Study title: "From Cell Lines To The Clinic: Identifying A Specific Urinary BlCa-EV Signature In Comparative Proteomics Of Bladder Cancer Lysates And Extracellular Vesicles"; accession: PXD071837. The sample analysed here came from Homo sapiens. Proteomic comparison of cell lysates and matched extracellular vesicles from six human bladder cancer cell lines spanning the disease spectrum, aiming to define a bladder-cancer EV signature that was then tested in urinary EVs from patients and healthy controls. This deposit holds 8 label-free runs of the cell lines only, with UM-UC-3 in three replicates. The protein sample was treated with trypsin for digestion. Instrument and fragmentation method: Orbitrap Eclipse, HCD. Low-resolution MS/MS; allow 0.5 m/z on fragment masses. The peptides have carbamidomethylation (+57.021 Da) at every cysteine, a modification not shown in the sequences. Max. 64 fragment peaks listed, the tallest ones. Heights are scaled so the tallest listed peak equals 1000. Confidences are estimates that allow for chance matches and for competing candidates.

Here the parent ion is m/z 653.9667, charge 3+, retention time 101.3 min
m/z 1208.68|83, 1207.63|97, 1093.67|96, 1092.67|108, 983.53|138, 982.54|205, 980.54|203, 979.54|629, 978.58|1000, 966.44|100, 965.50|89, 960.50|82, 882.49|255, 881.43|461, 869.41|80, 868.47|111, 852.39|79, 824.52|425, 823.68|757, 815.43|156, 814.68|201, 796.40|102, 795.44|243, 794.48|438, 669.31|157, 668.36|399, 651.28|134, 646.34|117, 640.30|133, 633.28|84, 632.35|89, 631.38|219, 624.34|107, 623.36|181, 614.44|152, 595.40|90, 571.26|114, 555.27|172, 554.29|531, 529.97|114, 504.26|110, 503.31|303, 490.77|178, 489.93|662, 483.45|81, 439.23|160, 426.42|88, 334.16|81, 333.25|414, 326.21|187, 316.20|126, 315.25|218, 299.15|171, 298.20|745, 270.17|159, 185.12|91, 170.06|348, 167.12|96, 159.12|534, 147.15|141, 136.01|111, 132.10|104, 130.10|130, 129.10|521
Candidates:
  QWGHNELDEPFYTNPI [very low]
Fragment assignments: y1 at 132.10, immonium Y at 136.01, immonium W at 159.12, b2-17 at 298.20, b2 at 315.25, y3-17 at 326.21, b5 at 623.36, b11-18^2 at 668.36, y14^2 at 823.68